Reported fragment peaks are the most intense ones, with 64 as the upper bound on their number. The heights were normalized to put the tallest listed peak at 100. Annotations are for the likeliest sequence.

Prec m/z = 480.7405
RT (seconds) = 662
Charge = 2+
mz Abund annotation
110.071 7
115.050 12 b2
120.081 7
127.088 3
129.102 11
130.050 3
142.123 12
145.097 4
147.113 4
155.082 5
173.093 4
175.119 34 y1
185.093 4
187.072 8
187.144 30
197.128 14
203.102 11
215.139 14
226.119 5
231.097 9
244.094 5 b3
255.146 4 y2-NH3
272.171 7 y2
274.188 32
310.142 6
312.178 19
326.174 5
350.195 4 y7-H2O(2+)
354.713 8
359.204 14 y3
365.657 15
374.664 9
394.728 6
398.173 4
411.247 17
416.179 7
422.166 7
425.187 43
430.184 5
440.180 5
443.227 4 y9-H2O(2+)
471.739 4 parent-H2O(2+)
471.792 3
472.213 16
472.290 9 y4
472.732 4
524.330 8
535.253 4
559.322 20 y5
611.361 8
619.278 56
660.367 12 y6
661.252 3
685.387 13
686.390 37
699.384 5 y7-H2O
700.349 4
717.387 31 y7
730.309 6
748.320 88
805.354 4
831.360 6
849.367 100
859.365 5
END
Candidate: GGEGTSLSPR (prob. 99%)
Formula: C38H65N13O16
Backbone bonds with an ion: 8 of 9
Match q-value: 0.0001
From protein: Rho guanine nucleotide exchange factor 40 (Arhgef40, Q3UPH7)
Residues: 390-399
Protein's organism: Mus musculus

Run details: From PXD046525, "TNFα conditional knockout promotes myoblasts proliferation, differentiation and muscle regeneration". Sample organism: Mus musculus. The study asks how loss of TNFα in muscle affects myoblast differentiation and which proteins in the TNFα pathway change. Primary myoblasts from floxed control and TNFα conditional knockout mice were differentiated for 2 days, and their nuclear and cytoplasmic proteins were profiled separately. Recorded for this sample: material: primary myoblasts; genotype: floxed control (Tnf flox); time: 2 days differentiation; extract: nuclear protein fraction. For digestion, trypsin was used. The instrument in this experiment was Orbitrap Exploris 480; ions were fragmented by HCD.